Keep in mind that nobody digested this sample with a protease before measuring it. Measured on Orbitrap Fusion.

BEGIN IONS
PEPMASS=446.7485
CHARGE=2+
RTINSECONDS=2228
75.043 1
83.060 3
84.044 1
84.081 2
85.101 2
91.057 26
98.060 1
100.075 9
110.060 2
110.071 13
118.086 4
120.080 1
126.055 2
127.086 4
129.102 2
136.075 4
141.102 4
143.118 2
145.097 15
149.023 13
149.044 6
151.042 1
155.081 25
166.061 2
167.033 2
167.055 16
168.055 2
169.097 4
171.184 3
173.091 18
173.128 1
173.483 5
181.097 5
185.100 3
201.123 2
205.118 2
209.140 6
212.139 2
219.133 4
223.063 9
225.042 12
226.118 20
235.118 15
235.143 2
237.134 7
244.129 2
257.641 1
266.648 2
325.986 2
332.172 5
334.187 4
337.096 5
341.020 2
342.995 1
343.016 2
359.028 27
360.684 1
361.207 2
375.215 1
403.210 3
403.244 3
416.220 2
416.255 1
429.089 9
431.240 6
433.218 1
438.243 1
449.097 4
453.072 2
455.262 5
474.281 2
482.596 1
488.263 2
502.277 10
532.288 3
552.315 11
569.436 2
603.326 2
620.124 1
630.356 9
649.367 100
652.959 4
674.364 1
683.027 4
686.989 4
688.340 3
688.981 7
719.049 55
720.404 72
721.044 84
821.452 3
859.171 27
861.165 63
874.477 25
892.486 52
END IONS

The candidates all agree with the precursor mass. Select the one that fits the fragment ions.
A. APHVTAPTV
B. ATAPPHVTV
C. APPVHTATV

B

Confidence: 99%
Fragment matches: y6 649.367 | y7 720.404 | precursor 892.486 | b2-H2O 155.081 | b3-H2O 226.118 | b2 173.091 | a2 145.097 | Imm-H 110.071 | y5 552.315 | y1-H2O 100.075 | int PPHV 431.240 | y4 455.262 | int PPH 332.172 | y1 118.086 | y2 219.133 | int PHV 334.187 | y8 821.452 | int PPHVT 532.288 | int APPH 403.210 | b3 244.129 | y2-H2O 201.123 | b7 674.364